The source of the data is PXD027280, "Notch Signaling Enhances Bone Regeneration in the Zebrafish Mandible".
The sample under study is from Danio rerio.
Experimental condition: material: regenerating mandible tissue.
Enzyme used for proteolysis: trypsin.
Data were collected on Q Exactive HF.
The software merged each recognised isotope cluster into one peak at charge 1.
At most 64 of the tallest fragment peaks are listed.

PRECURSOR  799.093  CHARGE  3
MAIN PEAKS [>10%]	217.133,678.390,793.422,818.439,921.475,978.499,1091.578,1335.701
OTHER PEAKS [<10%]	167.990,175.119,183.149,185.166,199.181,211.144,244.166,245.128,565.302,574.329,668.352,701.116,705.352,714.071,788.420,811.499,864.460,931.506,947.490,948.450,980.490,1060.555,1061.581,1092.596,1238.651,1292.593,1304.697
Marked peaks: 175.119 is y1 +R | 565.302 is y4 +NYI | 678.390 is y5 +L | 793.422 is y6 +D | 864.460 is y7 +A | 921.475 is y8 +G | 978.499 is y9 +G | 1091.578 is y10 +L | 1238.651 is y11 +F | 1335.701 is y12 +P | 668.352 is y12^2+ | 705.352 is b7 | 818.439 is b8 +L | 1060.555 is b10 +IE | 1304.697 is b12 +PF | 217.133 is int. PF-CO | 245.128 is int. PF
First choice: AALSSFQLIEPFLGGADLNYIR
Confidence in the match: 99%
Matched intensity: 77%
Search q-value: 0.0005
Protein match: Uncharacterized protein mslna (mslna, A0AC58J3J9)
Taxon: Danio rerio
Residues whose order the peaks leave open: A1-Q7, I9-E10, N19-I21